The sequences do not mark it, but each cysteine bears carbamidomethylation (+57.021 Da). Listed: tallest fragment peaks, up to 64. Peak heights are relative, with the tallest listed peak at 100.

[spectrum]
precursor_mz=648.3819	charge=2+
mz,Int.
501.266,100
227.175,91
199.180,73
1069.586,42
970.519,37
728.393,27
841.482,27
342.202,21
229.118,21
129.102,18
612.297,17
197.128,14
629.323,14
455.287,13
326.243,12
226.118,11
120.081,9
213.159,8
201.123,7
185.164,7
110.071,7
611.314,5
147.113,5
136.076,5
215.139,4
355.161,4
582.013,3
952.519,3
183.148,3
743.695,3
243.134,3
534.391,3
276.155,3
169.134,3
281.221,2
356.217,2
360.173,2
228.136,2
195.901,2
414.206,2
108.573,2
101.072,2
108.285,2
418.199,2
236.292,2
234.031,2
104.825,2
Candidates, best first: {"LLVELVQPQEK": "99%"}
Modified residues: none; Chemical formula: C59H102N14O18; Calculated monoisotopic mass: 1294.7497 Da; Precursor mass error: -0.3 ppm; Explained intensity: 89%; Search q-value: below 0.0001; Protein: site-specific DNA-methyltransferase (adenine-specific) (NVIE_022200, A0A060HMW3); Species: Nitrososphaera viennensis; Measured neutral mass: 1294.749 Da; Stretches of unproven order: P8-Q9
Fragment assignments:
147.113  y1
276.155  y2
501.266  y4
629.323  y5
728.393  y6
841.482  y7
970.519  y8
1069.586  y9
227.175  b2
326.243  b3
455.287  b4
129.102  y1-H2O
611.314  y5-H2O
612.297  y5-NH3
952.519  y8-H2O
199.180  a2
185.164  int(LV-CO)
201.123  int(VE-CO)
213.159  int(LV)
215.139  int(EL-CO)
226.118  int(QP)
228.136  int(VQ)
229.118  int(VE)
243.134  int(EL)
342.202  int(LVE)
355.161  int(PQE)
101.072  immonium Q

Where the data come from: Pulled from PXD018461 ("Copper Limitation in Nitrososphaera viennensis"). The sample was sourced from Nitrososphaera viennensis EN76. Sample details: strain: EN76; material: cells; treatment: copper limitation (TETA chelator); time: 13 days; extract: TRIzol protein extract. The proteins underwent trypsin digestion. The peptides were measured on Q Exactive Plus. Charge deconvolution was applied to those fragments whose charge was readable.